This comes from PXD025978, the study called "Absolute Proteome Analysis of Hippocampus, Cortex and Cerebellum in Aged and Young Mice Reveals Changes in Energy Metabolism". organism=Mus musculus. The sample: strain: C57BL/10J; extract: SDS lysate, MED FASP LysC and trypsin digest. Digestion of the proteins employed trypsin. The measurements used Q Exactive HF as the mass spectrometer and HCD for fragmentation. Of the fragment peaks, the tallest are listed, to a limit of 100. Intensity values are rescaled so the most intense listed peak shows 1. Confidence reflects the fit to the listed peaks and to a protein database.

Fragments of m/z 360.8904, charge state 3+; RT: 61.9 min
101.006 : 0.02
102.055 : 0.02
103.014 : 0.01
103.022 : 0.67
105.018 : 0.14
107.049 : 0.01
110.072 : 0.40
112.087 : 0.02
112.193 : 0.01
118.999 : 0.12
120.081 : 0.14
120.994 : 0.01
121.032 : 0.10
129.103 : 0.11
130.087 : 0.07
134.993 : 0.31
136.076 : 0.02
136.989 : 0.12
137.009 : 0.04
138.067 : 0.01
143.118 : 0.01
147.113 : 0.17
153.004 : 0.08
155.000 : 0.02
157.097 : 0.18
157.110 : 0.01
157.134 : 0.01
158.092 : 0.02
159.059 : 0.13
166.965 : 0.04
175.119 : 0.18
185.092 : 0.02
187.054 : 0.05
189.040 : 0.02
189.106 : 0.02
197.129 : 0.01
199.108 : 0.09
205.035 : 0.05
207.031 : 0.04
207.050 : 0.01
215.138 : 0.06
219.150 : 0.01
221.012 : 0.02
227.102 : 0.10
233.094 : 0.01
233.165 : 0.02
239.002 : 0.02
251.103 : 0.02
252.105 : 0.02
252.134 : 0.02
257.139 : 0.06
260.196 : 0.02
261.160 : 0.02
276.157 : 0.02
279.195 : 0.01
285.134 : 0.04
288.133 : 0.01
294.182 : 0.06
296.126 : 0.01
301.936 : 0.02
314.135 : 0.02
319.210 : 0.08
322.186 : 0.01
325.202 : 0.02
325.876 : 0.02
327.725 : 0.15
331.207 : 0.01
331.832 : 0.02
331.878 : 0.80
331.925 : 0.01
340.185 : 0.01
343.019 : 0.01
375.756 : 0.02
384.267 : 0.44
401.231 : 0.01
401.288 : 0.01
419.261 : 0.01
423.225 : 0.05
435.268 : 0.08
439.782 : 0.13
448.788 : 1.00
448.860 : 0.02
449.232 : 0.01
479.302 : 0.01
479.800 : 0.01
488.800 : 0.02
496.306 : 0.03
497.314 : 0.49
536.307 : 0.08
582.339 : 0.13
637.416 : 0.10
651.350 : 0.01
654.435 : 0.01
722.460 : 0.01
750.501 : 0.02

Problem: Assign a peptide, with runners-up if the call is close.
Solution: SPELPRILR (confidence 99%)

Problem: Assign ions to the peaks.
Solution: y1 175.12 | y3 401.29 | y4 2+ 279.20 | y5 654.44 | y5 2+ 327.73 | y6 2+ 384.27 | y7 2+ 448.79 | y8 2+ 497.31 | y8 3+ 331.88 | b2 185.09 | b3 314.14 | y1-H2O 157.11 | y1-NH3 158.09 | y5-NH3 637.42 | y5-NH3 2+ 319.21 | y6-NH3 750.50 | y6-NH3 2+ 375.76 | y7-H2O 2+ 439.78 | y8-NH3 2+ 488.80 | b3-H2O 296.13 | a2 157.10 | PEL internal 340.19 | Imm-E 102.06 | Imm-R-NH3 112.09